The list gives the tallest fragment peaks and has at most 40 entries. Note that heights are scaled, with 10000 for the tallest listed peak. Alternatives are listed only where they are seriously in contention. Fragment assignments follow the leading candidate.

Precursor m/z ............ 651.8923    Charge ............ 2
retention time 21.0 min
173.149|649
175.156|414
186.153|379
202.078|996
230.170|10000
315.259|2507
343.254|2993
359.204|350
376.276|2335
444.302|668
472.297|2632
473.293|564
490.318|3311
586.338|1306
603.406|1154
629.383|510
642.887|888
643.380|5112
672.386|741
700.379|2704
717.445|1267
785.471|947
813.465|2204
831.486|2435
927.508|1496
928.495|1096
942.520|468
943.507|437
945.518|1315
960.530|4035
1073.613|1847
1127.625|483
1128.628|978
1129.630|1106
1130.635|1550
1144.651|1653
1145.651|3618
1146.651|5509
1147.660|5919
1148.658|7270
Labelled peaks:
y(1) +K[TMT6plex]	376.28
y(2) +N	490.32
y(3) +I	603.41
y(4) +N	717.45
y(5) +N	831.49
y(6) +E	960.53
b(1) +[TMT6plex]-I	343.25
b(2) +E	472.30
b(3) +N	586.34
b(4) +N	700.38
b(5) +I	813.47
b(6) +N	927.51
y(2)-NH3	473.29
y(6)-H2O	942.52
y(6)-NH3	943.51
a(1)	315.26
a(2)	444.30
a(4)	672.39
a(5)	785.47
prec-H2O++	642.89
prec-NH3++	643.38
intact tag	230.17
Candidate peptides:
1) [TMT6plex]-IENNINK[TMT6plex]	99%
Modified residues: a TMT 6/10/11-plex tag on the N-terminus and a TMT 6/10/11-plex tag on K7; Monoisotopic mass: 1301.7709 Da; Matched intensity: 58%; Backbone bonds with an ion: 6 of 6; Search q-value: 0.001; Observed mass: 1301.770 Da

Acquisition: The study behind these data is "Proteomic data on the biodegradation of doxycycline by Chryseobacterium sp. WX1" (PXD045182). Biological source: Chryseobacterium sp. P567. Conditions of this sample: strain: WX1; material: cells; time: 24 h; medium: doxycycline degradation medium. Proteolytic enzyme: trypsin. Instrument: Orbitrap Exploris 480; fragmentation: HCD.